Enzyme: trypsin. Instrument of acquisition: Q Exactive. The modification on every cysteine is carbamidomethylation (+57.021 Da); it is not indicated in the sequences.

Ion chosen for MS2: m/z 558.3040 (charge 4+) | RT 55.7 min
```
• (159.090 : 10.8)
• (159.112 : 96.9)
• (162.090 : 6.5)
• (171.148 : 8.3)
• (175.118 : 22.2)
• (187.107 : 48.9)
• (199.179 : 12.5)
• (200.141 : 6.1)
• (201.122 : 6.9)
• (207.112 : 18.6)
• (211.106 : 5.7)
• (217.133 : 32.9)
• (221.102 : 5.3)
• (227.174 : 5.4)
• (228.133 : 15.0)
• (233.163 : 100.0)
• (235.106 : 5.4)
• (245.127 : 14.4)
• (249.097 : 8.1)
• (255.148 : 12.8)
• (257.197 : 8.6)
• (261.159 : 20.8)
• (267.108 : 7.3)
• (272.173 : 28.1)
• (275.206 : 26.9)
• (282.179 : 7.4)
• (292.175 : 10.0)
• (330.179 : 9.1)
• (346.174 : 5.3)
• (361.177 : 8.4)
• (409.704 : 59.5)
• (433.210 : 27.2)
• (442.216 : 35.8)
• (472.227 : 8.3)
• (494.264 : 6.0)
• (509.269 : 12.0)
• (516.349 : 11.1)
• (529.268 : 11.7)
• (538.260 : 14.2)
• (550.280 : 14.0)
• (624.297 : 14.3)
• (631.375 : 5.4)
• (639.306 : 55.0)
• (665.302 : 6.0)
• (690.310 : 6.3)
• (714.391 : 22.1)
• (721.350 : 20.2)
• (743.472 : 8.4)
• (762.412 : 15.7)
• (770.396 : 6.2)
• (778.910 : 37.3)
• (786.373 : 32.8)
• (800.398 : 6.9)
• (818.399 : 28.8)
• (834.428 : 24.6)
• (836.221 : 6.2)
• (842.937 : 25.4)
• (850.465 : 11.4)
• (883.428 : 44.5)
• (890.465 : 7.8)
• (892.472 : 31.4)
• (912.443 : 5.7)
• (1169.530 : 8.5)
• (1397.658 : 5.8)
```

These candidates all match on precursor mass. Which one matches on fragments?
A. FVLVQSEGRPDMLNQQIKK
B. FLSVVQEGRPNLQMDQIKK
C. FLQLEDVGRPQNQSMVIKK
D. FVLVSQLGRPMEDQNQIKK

B. Series b and y, matched ions: 4 for A, 10 for B, 2 for C and 4 for D.

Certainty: 0.99
What each peak is: 275.206 y2, 516.349 y4, 631.375 y5, 762.412 y6, 890.465 y7, 714.391 y12++, 778.910 y13++, 842.937 y14++, 892.472 y15++, 261.159 b2, 257.197 y2-H2O, 770.396 y13-NH3++, 834.428 y14-NH3++, 330.179 b3-H2O, 233.163 a2